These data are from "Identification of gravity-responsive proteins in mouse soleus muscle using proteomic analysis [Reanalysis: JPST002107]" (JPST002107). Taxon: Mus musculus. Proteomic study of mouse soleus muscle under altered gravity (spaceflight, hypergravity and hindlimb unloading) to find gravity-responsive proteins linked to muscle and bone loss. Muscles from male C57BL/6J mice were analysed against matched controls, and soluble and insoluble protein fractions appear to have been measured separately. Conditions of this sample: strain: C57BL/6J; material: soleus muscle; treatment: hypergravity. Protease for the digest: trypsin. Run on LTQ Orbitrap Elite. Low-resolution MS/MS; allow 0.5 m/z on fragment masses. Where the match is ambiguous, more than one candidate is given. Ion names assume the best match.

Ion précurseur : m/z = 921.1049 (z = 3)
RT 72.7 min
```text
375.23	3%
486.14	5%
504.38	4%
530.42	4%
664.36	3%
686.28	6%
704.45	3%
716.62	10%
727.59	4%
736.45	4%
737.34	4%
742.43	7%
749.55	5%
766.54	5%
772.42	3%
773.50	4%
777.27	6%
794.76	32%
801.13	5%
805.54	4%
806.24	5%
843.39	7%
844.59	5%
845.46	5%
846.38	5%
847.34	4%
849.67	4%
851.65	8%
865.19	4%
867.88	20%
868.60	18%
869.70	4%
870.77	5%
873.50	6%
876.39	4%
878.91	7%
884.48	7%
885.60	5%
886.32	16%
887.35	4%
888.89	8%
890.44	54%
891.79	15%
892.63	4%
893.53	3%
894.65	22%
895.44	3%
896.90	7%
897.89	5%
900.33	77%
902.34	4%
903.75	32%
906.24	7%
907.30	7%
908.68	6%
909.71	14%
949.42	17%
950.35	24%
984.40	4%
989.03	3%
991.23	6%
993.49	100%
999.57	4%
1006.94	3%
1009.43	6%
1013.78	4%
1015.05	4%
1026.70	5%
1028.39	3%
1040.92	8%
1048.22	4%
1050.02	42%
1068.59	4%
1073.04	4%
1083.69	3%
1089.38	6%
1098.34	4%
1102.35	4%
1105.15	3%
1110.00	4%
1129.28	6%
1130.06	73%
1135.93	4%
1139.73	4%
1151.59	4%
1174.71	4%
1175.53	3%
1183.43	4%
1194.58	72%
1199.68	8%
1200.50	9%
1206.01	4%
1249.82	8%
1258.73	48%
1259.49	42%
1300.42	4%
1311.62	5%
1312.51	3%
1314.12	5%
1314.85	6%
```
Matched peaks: 530.42 is y4; 742.43 is y6 +PD; 843.39 is y7 +T; 716.62 is y13++; 794.76 is y15++ +GV; 867.88 is y16++ +F; 949.42 is y17++ +Y; 993.49 is y18++ +S; 1194.58 is y21++ +EC(cam)L; 1258.73 is y22++ +E; 375.23 is b3 +(cam)-STE; 777.27 is b6 +EC(cam)L; 903.75 is b16++; 1249.82 is y22-H2O++; 894.65 is b16-H2O++; 1040.92 is y19-H2O++ or y19-NH3++; 1050.02 is y19++ or b19-H2O++; 844.59 is y7 isotope
Interpretation: (cam)-STEEC(cam)LSYFGVSETTGLTPDQVKR
Confidence: 45%
Lower-ranked matches: STE(cam)EC(cam)LSYFGVSETTGLTPDQVKR (10%)